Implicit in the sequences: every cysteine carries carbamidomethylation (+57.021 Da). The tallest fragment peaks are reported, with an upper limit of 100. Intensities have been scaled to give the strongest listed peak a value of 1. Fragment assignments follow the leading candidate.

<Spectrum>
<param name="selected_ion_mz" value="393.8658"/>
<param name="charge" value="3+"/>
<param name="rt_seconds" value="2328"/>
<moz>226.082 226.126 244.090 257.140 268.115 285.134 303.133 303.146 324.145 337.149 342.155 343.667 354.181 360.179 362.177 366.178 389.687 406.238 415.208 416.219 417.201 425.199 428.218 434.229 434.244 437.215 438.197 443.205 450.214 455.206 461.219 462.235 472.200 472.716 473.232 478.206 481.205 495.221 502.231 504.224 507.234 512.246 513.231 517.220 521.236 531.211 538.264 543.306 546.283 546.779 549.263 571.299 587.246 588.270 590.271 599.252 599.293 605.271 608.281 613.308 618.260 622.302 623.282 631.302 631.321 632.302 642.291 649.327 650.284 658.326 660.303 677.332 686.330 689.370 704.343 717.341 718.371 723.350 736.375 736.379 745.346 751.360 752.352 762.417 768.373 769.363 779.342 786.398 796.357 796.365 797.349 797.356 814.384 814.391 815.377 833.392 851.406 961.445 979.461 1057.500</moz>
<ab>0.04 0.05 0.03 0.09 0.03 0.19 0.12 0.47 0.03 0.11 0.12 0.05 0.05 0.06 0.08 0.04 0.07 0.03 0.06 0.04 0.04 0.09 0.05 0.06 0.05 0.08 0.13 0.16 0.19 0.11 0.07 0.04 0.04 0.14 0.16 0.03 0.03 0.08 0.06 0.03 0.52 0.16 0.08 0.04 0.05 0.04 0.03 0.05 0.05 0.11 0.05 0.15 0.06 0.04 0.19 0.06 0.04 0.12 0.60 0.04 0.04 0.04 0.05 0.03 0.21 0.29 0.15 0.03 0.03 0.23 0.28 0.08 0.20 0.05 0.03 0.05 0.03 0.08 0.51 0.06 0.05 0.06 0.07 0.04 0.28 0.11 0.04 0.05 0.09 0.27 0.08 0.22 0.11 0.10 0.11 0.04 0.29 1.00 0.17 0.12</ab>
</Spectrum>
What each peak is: 285.134: y2-H2O | 303.146: y2 | 342.155: GFH internal | 360.179: y6-NH3^2 | 417.201: y7-H2O^2 | 443.205: TGFH internal | 450.214: y3 | 507.234: y4 | 538.264: y9-NH3^2 | 546.779: y9^2 | 590.271: y5-H2O | 608.281: y5 | 718.371: y6-H2O | 736.379: y6 | 833.392: y7-H2O | 851.406: y7 | 961.445: y8-H2O | 979.461: y8
Proposed peptide: SLQDKTGFHF (prob. 0.99)
Mods: none; Elemental formula: C54H78N14O16; Theoretical neutral mass: 1178.5720 Da; Bonds covered: 8 of 9; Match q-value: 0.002; Protein match: Chymotrypsinogen A (P00766); Protein positions: 32-41; Order not fixed by the main ion series: H9-F10

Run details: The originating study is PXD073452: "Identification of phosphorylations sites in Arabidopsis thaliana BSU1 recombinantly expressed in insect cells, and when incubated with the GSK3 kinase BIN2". Origin (species): Arabidopsis thaliana. The proteins were cleaved with chymotrypsin.